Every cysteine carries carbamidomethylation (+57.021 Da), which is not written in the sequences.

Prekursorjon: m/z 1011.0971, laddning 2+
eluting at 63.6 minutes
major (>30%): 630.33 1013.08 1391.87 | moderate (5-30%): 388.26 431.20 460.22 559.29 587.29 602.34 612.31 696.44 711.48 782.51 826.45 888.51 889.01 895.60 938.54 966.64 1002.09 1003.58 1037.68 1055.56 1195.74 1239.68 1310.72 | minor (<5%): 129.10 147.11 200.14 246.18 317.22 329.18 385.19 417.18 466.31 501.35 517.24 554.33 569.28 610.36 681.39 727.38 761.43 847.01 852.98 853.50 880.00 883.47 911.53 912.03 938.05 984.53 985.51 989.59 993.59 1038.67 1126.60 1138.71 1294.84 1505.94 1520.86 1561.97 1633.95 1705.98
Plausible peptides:
* AKEMGLPVGTAAIAPIIAAVK (prob. 99%)
PTMs: none | Molecular formula: C92H161N23O25S | Theoretical neutral mass: 2020.1755 Da | Backbone bonds with an ion: 18 of 20
Matched peaks:
mz,ion
630.33,b6
1391.87,y15
1195.74,y13
826.45,b8
782.51,y8
711.48,y7
1002.09,p-H2O++
966.64,y10
889.01,b19++ iso1
1239.68,b13
1310.72,b14
602.34,a6
1037.68,y11
388.26,y4
460.22,b4
431.20,int. EMGL
696.44,y15++
612.31,b6-H2O
895.60,y9
1055.56,b11
888.51,b19++
1561.97,y17
317.22,y3
1138.71,y12
912.03,y19++ iso1
984.53,b10
1126.60,b12
883.47,b9
938.05,b20++
911.53,y19++
501.35,y5
852.98,b18++
246.18,y2
517.24,b5
129.10,y1-H2O
329.18,b3
200.14,b2
847.01,y18++
727.38,b7
147.11,y1
880.00,b19-NH3++
1633.95,b17
466.31,int. PIIAA
1520.86,b16

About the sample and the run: The sample under study is from Homo sapiens. The proteins were cleaved with trypsin. Dissociation method: HCD.